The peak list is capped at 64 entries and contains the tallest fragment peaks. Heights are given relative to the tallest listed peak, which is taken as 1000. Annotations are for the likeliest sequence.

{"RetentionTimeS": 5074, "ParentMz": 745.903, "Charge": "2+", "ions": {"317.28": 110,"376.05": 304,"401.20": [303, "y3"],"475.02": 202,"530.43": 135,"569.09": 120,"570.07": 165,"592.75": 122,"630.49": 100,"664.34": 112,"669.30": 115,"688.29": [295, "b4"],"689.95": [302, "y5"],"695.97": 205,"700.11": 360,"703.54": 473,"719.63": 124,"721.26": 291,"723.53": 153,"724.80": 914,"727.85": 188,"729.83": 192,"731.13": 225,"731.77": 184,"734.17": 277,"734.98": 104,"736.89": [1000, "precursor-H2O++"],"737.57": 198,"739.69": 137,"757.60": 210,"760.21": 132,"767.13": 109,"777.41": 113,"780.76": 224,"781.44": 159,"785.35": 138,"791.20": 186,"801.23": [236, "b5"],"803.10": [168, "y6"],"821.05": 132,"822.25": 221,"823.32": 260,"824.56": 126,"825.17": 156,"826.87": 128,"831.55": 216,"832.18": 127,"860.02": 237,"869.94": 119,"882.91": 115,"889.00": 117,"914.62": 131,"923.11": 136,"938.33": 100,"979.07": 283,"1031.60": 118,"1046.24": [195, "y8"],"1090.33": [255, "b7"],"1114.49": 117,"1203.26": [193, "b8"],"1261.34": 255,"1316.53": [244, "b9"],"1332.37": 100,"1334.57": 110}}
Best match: (tmt)-SQGWLC(cam)ELLR
Estimated probability: 99%
Explained intensity: 24% | Backbone bonds with an ion: 6 of 9 | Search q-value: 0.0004 | Observed mass: 1489.791 Da | Residues whose order the peaks leave open: S1-Q2, G3-W4, C6-E7

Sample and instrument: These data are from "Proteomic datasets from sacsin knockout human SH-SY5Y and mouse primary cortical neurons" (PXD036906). Sample organism: Mus musculus. The peptides come from proteins digested with trypsin. Precursor fragmentation: CID. Expect fragment mass errors of up to 0.5 m/z.